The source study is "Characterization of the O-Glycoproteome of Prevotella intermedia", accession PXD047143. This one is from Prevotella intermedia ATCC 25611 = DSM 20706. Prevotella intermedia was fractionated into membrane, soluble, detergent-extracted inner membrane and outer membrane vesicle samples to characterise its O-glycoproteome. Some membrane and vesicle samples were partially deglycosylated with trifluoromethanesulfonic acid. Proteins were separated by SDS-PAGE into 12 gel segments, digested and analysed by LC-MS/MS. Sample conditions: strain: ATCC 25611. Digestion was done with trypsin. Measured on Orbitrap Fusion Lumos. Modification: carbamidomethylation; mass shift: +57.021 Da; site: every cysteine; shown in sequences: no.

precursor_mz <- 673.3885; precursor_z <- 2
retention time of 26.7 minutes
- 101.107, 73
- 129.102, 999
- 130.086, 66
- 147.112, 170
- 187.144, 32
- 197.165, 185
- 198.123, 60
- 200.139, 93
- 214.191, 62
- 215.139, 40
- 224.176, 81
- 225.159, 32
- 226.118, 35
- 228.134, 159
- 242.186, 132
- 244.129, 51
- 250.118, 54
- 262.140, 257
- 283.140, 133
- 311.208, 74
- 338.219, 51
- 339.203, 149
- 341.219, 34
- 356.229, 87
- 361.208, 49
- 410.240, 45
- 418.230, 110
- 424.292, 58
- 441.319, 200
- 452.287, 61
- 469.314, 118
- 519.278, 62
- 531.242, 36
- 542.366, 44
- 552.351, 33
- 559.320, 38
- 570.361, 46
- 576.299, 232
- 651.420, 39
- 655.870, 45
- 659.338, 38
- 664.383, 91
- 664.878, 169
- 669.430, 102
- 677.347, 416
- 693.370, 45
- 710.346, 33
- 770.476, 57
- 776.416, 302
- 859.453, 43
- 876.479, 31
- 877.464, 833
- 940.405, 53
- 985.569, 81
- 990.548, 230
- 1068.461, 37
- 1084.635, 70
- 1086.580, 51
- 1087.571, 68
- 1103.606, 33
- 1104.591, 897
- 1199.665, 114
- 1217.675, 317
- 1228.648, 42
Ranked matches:
1. KINITVTGTGVN[Deamidated]K [0.99]
Mods: deamidation on N12; Theoretical neutral mass: 1344.7613 Da; Error: +0.9 ppm; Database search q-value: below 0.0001; Source protein: Uncharacterized protein (PI172_0346, A0AAD1F6D8); Species: Prevotella intermedia; Order not shown by the fragments: none
Peaks accounted for: y1-H2O at 129.102, y11 at 1104.591, y9 at 877.464, y7 at 677.347, y12 at 1217.675, y8 at 776.416, y2 at 262.140, y6 at 576.299, y10 at 990.548, a4 at 441.319, y1 at 147.112, parent-NH3 2+ at 664.878, int. IN at 228.134, b3-NH3 at 339.203, b2 at 242.186, b4 at 469.314, b12 at 1199.665, y4 at 418.230, b6 at 669.430, int. IN-CO at 200.139, parent-H2O 2+ at 664.383, b3 at 356.229, b2-H2O at 224.176, b10 at 985.569, a1 at 101.107, b11 at 1084.635, y11-NH3 at 1087.571, y1-NH3 at 130.086, y5 at 519.278, a2 at 214.191, b4-NH3 at 452.287, b7 at 770.476, b3-H2O at 338.219, y11-H2O at 1086.580, y2-H2O at 244.129, y3 at 361.208, b5 at 570.361, a5 at 542.366, y9-H2O at 859.453, int. IT at 215.139, b6-H2O at 651.420, y7-H2O at 659.338, int. INI at 341.219, b5-H2O at 552.351, b2-NH3 at 225.159, int. IT-CO at 187.144